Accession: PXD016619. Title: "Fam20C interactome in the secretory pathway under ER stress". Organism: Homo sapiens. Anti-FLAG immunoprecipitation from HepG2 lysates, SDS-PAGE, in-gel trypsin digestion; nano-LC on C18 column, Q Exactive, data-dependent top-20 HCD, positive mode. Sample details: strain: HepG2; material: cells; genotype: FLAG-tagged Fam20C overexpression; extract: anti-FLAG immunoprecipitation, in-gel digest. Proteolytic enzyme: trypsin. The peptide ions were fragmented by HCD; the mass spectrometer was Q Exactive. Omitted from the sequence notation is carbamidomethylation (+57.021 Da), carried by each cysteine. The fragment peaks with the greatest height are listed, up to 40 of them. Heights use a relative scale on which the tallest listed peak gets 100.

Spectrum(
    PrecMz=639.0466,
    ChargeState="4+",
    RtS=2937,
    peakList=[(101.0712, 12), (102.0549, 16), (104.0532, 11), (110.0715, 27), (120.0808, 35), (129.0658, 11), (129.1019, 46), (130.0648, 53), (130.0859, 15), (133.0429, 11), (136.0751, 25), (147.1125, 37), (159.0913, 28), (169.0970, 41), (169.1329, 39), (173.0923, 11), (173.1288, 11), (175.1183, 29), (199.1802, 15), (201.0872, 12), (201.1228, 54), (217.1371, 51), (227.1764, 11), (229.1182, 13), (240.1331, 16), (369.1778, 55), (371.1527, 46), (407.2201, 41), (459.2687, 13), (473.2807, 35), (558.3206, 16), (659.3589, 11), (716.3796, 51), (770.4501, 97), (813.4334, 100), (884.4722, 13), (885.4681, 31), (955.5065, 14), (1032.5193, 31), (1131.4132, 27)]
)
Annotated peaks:
175.1183  y1
473.2807  y4
659.3589  y5
716.3796  y6
813.4334  y7
407.2201  y7(2+)
884.4722  y8
955.5065  y9
371.1527  b4
1131.4132  b11
240.1331  internal PAA
369.1778  internal PAAE
101.0712  imm. Q
102.0549  imm. E
133.0429  imm. C(cam)
159.0913  imm. W
Proposed sequence: PSGEPGCSCAQPAAEVAAPGWAQVR
Est. probability: 0.90
PTMs: only the fixed ones | Chemical formula: C107H165N33O36S2 | Calculated monoisotopic mass: 2552.1536 Da | Precursor mass error: +1.4 ppm | Matched intensity: 42% | Bond coverage: 9 of 24 | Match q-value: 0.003 | Precursor neutral mass: 2552.157 Da | Stretches of unproven order: P1-E4, P5-Q11, P12-V16, A22-V24